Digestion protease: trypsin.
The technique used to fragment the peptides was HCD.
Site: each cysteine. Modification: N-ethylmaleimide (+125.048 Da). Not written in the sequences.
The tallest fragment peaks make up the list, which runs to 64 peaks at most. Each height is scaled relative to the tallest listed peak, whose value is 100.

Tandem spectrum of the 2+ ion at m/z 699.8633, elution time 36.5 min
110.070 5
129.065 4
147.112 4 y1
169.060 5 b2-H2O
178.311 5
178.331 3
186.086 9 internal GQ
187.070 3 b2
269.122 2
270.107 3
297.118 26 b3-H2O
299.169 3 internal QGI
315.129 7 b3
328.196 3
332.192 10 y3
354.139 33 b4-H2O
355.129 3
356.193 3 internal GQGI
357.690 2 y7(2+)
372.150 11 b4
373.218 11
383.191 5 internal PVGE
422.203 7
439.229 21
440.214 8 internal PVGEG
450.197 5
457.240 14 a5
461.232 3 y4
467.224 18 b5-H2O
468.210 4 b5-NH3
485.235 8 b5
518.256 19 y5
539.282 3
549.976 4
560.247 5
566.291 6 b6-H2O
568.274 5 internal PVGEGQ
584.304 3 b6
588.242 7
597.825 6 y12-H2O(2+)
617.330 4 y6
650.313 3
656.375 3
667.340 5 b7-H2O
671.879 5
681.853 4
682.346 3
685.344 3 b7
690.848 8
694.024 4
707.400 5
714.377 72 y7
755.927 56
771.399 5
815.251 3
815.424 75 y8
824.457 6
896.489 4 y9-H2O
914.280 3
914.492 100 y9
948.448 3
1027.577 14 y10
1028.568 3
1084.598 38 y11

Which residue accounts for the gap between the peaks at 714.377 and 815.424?
Between the peaks lies a gap of 101.047, matching threonine (T), for which the residue mass is 101.048.

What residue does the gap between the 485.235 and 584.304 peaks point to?
For a gap of 99.069, the match is valine (V), with residue mass 99.068.

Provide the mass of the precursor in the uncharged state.
By the relation M = (m/z − 1.00728) × 2, M is 1397.712 Da.

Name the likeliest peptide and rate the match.
EGQGIVTPVGEGQK 99%

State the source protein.
Tuftelin-interacting protein 11 (Rt10032_c02g0836, A0A511K8Z3, Rhodotorula toruloides), residues 418 to 431 (other genes whose proteins hold it: 2).

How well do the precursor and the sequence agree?
The m/z calculates to 699.8648, so the error is -2.2 ppm.

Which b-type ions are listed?
b2, b3, b4, b5, b6 and b7.

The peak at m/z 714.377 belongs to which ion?
The ion at m/z 714.377 is y7, corresponding to the last 7 residues (PVGEGQK), charge 1+.